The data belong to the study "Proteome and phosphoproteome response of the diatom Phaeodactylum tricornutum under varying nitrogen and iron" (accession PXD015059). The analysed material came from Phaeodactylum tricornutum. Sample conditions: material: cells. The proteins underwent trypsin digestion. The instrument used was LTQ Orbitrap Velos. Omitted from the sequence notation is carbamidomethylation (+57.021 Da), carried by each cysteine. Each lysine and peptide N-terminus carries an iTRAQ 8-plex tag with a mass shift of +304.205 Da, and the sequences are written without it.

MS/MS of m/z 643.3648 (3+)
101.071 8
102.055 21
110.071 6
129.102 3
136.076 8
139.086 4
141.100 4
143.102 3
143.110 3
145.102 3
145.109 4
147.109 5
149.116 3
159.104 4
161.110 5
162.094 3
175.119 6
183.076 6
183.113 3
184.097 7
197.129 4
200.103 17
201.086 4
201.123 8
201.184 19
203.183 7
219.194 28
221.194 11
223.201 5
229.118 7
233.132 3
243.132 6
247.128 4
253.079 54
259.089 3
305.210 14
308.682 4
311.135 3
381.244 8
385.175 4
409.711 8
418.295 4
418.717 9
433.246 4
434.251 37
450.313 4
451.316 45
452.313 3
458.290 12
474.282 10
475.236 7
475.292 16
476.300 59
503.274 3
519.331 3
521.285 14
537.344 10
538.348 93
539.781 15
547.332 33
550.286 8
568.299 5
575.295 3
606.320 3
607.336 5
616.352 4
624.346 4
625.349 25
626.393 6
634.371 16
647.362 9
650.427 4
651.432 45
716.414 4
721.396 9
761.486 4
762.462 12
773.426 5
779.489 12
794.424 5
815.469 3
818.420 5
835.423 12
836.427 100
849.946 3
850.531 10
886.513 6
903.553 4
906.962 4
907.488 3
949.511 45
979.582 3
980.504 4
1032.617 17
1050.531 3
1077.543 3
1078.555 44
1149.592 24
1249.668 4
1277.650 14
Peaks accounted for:
101.071  immonium Q
102.055  immonium E
183.076  internal EA-H2O
183.113  internal SL-H2O
200.103  internal AQ
201.086  internal EA
201.123  internal SL
229.118  internal DL
243.132  internal LE
305.210  tag ion
381.244  y4-H2O 2+
434.251  b1
451.316  y1
503.274  b2-H2O
521.285  b2
538.348  y2
616.352  b3-H2O
634.371  b3
651.432  y3
721.396  b4
761.486  y4-H2O
762.462  y4-NH3
779.489  y4
818.420  b5-H2O
836.427  b5
850.531  y5
949.511  b6
1078.555  b7
1149.592  b8
1277.650  b9
Matches:
- ESLSDLEAQLSK: 99%
Modified residues: only the fixed ones
Error: +0.1 ppm
Share of listed intensity explained: 53%
Bond coverage: 11 of 11
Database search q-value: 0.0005
Protein: Uncharacterized protein (PHATRDRAFT_45204, B7FWU1)
Location: 771-782
Protein's organism: Phaeodactylum tricornutum